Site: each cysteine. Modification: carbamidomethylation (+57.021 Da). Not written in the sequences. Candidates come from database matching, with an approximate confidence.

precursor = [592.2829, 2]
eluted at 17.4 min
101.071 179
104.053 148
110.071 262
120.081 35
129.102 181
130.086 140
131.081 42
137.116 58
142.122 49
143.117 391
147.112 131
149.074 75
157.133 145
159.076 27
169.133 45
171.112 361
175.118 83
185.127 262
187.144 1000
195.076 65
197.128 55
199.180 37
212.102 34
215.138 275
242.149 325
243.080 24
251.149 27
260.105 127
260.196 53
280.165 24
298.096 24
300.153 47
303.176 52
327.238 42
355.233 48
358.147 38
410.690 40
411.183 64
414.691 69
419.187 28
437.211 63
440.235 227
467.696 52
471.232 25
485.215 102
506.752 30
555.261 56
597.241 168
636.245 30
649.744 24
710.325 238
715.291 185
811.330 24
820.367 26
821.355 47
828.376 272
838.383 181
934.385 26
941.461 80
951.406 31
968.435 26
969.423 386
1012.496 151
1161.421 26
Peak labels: 101.07 is imm Q, 104.05 is imm M, 110.07 is imm H, 185.13 is y1, 187.14 is a2, 197.13 is b2-H2O, 215.14 is b2, 242.15 is internal-QL, 260.11 is internal-MQ, 298.10 is internal-CH, 300.15 is y2, 410.69 is y6-H2O++, 411.18 is y6-NH3++, 437.21 is y3, 485.22 is y7++, 597.24 is y4, 710.33 is y5, 820.37 is y6-H2O, 821.36 is y6-NH3, 838.38 is y6, 951.41 is y7-H2O, 969.42 is y7
Candidate: TIMQLCHDR(+10.01) [99%]
Mods: a heavy SILAC label on R9
Calculated mass: 1182.5513 Da
Precursor error: -0.1 ppm
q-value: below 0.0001
Protein's organism: Homo sapiens
Order not shown by the fragments: T1-I2

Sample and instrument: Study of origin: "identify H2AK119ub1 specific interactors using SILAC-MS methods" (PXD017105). The biological material was derived from Homo sapiens. Conditions of this sample: strain: HEK293T; material: nuclear extract pull-down; extract: mononucleosome pull-down, in-gel digest; bait: H2AK119ub1 mononucleosome and unmodified H2A mononucleosome mixed. Digestion: trypsin. Recorded with HCD fragmentation (instrument: Q Exactive).